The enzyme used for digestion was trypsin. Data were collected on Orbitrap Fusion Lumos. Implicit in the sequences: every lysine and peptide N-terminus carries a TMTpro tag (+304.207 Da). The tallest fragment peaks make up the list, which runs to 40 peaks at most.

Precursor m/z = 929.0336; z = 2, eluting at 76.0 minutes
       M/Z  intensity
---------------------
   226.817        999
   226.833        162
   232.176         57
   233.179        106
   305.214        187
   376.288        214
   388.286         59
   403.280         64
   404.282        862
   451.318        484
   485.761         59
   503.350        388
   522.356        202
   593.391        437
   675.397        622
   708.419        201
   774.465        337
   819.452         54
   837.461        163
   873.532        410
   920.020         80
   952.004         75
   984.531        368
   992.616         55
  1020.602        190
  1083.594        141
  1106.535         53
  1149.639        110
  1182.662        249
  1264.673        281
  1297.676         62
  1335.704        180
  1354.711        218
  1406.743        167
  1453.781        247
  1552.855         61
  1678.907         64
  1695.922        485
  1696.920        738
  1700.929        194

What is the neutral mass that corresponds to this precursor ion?
Applying (m/z − 1.00728) × 2 yields 1856.053 Da.

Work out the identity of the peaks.
y1 +K 451.318; y2 +A 522.356; y3 +A 593.391; y4 +D 708.419; y5 +E 837.461; y6 +F 984.531; y7 +V 1083.594; y8 +V 1182.662; y10 +GD 1354.711; y11 +V 1453.781; b1 +V 404.282; b2 +V 503.350; b4 +GD 675.397; b5 +V 774.465; b6 +V 873.532; b7 +F 1020.602; b8 +E 1149.639; b9 +D 1264.673; b10 +A 1335.704; b11 +A 1406.743; y5-H2O 819.452; a1 376.288; p-H2O++ 920.020; tag ion 305.214

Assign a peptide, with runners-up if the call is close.
1) VVGDVVFEDAAK | 99%

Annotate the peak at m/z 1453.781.
At m/z 1453.781 the ion is y11, which denotes the last 11 residues (VGDVVFEDAAK), charge 1+.

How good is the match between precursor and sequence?
The m/z should be 929.0343 in theory, so the error is -0.8 ppm.

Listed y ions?
y1, y2, y3, y4, y5, y6, y7, y8, y10 and y11.